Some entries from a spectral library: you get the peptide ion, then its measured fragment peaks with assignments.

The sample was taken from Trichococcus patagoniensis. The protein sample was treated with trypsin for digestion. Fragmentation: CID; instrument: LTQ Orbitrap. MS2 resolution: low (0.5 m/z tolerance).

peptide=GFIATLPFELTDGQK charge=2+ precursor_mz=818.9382
318.08|6.5 [b3],332.99|5.5,389.12|7.8 [b4]
430.83|6.0,472.01|9.2 [b5-H2O],489.99|25.0 [b5]
529.66|8.7,558.08|20.5,584.60|16.0
585.28|44.9,586.27|12.8,602.91|71.0 [b6]
603.96|12.2 [b6 iso1],615.83|11.4,648.46|5.4
676.53|5.6,694.38|5.5,700.63|8.6
709.54|6.5,716.35|6.5,722.38|18.0
790.92|10.1,801.29|17.8,810.09|8.6
855.18|5.3,903.35|13.3,1016.25|7.3 [y9-H2O]
1034.12|100.0 [y9],1035.22|80.1 [y9 iso1],1057.40|9.5
1088.83|5.9,1129.78|9.9,1147.36|12.7 [y10]
1148.35|7.7 [y10 iso1],1191.20|6.4,1248.31|23.4 [y11]
1305.35|15.0 [b12],1319.64|10.1,1320.57|10.4
1490.43|12.2 [b14]
Confidence: 99%